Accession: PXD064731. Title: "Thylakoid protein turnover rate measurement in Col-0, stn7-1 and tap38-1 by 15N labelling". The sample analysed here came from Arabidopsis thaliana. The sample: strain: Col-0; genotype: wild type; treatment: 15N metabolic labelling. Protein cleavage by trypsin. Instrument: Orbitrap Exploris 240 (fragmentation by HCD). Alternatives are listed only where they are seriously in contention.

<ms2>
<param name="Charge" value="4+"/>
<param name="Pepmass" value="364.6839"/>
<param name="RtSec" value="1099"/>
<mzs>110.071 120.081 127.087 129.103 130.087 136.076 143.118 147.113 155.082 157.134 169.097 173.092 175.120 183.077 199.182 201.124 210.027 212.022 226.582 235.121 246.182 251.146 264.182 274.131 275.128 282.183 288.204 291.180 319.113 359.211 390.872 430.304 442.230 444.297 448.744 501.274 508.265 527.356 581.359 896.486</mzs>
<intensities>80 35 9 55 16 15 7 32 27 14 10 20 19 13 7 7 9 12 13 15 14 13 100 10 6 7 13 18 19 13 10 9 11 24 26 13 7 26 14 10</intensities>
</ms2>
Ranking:
1. MGPHHPSMHGVLR (prob. 99%)
Modifications: none
Molecular formula: C62H98N22O15S2
Calculated mass: 1454.7023 Da
Precursor mass error: +2.8 ppm
Protein match: NAD(P)H-quinone oxidoreductase subunit H, chloroplastic (ndhH, P56753)
Organism: Arabidopsis thaliana
Termini: one end was not made by the enzyme
Peak identities:
110.071: imm. H
448.744: y8²⁺
444.297: y4
175.120: y1
291.180: y5²⁺
581.359: y5
288.204: y2
442.230: y12³⁺
390.872: y10³⁺
896.486: y8
508.265: y9-H2O²⁺